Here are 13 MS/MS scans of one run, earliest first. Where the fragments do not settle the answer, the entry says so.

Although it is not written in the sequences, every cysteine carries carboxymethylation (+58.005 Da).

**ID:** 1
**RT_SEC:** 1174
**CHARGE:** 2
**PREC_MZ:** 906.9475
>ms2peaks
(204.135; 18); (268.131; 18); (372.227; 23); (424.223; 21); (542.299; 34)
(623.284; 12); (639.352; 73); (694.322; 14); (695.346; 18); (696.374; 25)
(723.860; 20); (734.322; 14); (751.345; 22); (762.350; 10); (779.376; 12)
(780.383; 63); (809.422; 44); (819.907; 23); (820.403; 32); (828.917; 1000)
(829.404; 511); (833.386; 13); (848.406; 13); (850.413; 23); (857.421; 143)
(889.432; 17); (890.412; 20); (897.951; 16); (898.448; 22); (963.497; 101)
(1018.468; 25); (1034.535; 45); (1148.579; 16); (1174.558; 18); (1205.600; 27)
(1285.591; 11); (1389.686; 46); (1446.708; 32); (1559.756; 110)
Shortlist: no reliable match

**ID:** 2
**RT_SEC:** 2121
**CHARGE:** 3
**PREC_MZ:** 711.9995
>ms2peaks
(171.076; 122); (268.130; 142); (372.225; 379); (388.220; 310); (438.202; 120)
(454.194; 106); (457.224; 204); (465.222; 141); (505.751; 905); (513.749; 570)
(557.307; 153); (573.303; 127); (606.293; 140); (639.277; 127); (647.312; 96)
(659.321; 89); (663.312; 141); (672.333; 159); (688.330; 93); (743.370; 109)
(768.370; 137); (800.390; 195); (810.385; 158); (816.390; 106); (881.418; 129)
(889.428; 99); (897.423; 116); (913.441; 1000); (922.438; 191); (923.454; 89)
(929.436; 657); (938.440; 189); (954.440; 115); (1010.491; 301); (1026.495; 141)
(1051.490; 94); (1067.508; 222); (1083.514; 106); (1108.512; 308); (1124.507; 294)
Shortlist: not identified

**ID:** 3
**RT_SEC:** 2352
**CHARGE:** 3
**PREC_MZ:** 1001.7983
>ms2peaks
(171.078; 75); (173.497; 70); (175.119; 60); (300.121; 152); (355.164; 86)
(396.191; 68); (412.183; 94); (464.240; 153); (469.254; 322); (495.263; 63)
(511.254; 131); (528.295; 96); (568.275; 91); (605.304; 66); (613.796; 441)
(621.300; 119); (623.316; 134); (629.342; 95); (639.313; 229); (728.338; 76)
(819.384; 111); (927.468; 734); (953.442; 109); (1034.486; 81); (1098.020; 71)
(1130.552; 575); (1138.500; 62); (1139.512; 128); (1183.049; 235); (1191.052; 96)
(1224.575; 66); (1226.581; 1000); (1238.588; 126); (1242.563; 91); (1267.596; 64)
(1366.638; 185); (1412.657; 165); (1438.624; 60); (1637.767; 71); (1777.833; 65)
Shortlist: no peptide assigned

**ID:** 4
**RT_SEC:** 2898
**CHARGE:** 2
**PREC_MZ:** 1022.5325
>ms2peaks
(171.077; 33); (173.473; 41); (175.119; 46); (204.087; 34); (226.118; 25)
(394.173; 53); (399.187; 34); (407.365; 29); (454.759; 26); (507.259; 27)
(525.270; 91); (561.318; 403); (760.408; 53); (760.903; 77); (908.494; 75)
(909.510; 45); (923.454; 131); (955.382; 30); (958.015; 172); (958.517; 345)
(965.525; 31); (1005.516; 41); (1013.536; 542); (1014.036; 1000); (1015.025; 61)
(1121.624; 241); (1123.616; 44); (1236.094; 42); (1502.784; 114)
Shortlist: no peptide assigned

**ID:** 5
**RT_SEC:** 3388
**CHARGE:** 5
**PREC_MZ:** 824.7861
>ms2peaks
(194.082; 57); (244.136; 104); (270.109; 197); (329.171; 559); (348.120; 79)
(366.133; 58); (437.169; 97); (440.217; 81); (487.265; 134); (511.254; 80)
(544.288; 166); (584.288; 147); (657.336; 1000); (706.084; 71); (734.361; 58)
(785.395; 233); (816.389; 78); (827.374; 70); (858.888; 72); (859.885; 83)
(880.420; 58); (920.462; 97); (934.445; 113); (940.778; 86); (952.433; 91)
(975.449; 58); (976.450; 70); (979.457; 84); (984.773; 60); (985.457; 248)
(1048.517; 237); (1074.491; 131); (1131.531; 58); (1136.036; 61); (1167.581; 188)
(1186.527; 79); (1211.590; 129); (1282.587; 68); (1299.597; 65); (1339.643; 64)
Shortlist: unassigned

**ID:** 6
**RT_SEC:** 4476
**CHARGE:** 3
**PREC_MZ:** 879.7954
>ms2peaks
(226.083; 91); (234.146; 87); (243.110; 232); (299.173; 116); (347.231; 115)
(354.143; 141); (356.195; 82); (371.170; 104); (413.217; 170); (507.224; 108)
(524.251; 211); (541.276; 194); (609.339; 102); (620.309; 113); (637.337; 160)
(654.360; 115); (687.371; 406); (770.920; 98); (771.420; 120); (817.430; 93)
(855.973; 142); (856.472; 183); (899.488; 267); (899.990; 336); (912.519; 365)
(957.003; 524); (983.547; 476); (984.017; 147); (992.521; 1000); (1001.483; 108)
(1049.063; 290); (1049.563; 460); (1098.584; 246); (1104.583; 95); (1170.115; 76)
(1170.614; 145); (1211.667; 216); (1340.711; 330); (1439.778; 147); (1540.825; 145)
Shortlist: no peptide assigned

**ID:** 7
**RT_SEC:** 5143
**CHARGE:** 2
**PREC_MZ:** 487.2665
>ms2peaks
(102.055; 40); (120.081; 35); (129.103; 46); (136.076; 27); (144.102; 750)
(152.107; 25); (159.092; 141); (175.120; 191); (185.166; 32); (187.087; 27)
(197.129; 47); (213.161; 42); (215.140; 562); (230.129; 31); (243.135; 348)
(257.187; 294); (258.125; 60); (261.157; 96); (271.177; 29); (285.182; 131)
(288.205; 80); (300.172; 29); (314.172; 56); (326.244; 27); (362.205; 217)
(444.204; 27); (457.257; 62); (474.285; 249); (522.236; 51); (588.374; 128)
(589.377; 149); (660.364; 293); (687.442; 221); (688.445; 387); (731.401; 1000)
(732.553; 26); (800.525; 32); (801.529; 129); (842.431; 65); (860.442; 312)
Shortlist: {"LEAWWLR": "98%"}
Cleavages seen: 6 of 6
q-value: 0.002
Residues the ladder does not order: none
Ion assignments: imm E = 102.055, imm W = 159.092, y1 = 175.120, a2 = 215.140, int(AW-28) = 230.129, b2 = 243.135, int(AW) = 258.125, y2-17 = 271.177, y2 = 288.205, int(WL) = 300.172, b3 = 314.172, int(AWW) = 444.204, y3-17 = 457.257, y3 = 474.285, y4 = 660.364, y5 = 731.401, y6-18 = 842.431, y6 = 860.442

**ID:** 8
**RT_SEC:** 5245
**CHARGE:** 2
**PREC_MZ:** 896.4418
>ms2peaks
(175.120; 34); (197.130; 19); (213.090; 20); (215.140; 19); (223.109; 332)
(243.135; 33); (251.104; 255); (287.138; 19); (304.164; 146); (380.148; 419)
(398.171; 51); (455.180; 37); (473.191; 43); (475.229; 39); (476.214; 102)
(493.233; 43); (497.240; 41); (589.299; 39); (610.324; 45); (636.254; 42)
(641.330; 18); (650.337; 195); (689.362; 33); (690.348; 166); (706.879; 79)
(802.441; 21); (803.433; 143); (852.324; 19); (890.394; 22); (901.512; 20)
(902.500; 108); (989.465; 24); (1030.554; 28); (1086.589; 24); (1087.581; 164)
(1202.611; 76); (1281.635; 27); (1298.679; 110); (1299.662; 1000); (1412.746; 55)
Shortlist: unknown

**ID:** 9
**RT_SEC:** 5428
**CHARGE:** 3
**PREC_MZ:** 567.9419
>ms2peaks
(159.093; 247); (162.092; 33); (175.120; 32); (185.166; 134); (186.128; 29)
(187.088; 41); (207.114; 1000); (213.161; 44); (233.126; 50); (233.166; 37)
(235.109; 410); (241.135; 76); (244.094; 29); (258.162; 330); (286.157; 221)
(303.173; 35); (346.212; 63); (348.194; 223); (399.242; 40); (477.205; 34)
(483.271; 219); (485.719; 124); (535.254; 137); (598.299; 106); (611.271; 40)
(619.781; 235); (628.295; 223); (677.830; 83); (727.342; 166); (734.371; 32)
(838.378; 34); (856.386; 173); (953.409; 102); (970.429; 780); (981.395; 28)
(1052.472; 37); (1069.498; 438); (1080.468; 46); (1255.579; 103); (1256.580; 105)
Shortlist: no reliable match

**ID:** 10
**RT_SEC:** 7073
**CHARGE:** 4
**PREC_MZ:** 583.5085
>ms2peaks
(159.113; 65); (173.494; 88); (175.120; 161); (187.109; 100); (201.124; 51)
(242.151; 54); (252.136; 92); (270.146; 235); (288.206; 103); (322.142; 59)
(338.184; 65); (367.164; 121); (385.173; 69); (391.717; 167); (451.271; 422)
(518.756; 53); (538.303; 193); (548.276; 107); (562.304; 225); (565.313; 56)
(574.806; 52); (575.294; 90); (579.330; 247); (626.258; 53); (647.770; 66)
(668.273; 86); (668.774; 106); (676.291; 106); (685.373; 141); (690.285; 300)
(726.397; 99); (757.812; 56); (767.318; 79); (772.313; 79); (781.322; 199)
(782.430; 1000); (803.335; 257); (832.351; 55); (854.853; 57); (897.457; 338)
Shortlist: unassigned

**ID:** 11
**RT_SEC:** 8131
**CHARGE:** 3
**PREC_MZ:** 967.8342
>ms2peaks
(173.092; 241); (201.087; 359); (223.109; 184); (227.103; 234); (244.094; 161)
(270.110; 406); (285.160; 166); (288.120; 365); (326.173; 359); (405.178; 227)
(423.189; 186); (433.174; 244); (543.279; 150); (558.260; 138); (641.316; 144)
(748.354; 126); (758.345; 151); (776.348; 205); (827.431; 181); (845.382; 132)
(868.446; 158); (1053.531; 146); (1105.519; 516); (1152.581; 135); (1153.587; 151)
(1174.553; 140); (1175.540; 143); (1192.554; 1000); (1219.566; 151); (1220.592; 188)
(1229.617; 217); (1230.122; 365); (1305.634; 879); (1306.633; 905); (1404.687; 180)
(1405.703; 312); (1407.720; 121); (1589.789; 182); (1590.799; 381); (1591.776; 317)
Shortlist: unassigned

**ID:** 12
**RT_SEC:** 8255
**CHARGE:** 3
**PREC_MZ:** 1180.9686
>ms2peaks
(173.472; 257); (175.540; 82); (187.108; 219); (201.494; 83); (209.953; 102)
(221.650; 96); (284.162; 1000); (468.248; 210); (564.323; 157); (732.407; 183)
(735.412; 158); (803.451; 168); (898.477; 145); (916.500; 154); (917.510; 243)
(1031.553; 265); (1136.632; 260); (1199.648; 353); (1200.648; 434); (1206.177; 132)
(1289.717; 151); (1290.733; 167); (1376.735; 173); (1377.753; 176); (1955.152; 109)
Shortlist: no confident match

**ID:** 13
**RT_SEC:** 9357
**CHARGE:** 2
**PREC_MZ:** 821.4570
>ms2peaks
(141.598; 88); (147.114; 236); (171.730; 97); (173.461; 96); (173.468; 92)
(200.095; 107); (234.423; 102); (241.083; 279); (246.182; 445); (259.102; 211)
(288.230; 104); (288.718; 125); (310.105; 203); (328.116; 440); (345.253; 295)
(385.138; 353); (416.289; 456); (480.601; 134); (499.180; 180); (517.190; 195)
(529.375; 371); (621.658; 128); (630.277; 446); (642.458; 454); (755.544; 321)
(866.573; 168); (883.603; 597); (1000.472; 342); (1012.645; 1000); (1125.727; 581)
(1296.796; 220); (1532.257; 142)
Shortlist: unidentified

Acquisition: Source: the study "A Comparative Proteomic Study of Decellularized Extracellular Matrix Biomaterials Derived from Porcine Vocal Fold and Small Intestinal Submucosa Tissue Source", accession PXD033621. The origin of the sample is Sus scrofa. Enzymatic digestion was performed using trypsin. Data acquired on Orbitrap Fusion.